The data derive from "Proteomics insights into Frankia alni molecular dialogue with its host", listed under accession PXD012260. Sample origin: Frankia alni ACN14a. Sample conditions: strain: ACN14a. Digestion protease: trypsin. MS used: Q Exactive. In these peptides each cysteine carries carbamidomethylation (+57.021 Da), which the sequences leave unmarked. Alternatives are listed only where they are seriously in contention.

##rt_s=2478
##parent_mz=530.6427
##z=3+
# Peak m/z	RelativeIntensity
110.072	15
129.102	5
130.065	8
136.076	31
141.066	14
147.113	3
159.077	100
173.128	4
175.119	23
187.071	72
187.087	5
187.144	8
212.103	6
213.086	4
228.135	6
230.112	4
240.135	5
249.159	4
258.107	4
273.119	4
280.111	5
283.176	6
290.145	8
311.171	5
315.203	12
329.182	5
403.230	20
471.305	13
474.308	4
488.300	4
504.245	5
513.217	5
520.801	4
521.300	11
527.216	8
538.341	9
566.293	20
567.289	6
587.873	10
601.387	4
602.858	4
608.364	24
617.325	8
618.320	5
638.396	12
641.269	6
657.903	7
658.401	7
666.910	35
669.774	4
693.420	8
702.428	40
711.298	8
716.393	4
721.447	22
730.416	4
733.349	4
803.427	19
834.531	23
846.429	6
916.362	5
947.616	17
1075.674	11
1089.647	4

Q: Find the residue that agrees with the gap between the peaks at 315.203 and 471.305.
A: The step is 156.102; arginine (R) has residue mass 156.101 and matches it.

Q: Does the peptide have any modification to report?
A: No, none.

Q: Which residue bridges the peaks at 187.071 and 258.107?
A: For a gap of 71.036, the match is alanine (A), with residue mass 71.037.

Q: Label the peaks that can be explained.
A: 147.113: y1 +K, 315.203: y3 +PA, 471.305: y4 +R, 608.364: y5 +H, 721.447: y6 +L, 834.531: y7 +L, 947.616: y8 +L, 474.308: y8++, 1075.674: y9 +Q, 538.341: y9++, 587.873: y10++ +V, 638.396: y11++ +T, 666.910: y12++ +G, 702.428: y13++ +A, 187.071: b2 +DA, 258.107: b3 +A, 129.102: y1-H2O, 657.903: y12-H2O++, 658.401: y12-NH3++, 693.420: y13-H2O++, 159.077: a2, 230.112: a3, 228.135: int(VQ), 311.171: int(TVQ-H2O), 329.182: int(TVQ), 110.072: imm H

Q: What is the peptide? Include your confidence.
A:
- DAAGTVQLLLHRPAK, probability 99%